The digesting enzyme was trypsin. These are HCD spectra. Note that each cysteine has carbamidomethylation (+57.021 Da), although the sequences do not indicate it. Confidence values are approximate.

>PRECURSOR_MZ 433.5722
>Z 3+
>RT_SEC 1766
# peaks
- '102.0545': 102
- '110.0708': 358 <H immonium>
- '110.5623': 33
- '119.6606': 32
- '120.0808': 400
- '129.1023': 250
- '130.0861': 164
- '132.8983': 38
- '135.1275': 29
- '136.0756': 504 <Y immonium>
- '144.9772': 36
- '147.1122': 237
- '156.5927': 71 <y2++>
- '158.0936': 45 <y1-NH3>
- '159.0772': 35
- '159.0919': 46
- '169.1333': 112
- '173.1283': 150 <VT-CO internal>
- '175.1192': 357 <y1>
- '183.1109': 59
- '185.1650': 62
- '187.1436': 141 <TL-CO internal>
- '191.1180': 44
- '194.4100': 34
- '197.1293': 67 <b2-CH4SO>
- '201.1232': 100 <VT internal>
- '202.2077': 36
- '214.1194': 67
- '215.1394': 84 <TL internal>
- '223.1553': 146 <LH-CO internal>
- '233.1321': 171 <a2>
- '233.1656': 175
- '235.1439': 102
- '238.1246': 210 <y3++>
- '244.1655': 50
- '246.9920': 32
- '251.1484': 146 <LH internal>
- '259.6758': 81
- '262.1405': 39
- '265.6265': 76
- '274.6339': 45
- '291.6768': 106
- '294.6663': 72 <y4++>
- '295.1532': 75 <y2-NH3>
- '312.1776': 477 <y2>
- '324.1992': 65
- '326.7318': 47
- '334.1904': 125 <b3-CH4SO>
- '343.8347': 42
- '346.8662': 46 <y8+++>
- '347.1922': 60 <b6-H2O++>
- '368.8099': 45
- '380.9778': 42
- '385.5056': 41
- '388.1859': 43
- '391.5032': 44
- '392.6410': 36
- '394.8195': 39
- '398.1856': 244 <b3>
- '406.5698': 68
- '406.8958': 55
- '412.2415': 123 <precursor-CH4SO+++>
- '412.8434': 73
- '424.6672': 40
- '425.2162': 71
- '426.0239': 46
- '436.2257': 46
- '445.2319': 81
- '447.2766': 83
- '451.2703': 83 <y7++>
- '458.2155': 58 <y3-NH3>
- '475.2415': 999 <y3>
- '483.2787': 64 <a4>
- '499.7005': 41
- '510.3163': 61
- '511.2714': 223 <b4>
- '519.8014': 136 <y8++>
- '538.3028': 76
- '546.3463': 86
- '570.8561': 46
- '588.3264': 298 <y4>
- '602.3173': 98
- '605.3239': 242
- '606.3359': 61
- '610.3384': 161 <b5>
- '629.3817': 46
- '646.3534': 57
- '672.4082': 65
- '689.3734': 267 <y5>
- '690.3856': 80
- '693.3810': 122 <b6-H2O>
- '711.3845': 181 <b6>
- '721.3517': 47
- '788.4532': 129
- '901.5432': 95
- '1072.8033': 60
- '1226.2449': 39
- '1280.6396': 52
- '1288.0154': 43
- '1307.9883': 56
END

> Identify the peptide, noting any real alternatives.
* M[Oxidation]LHLVTLYHR | 0.99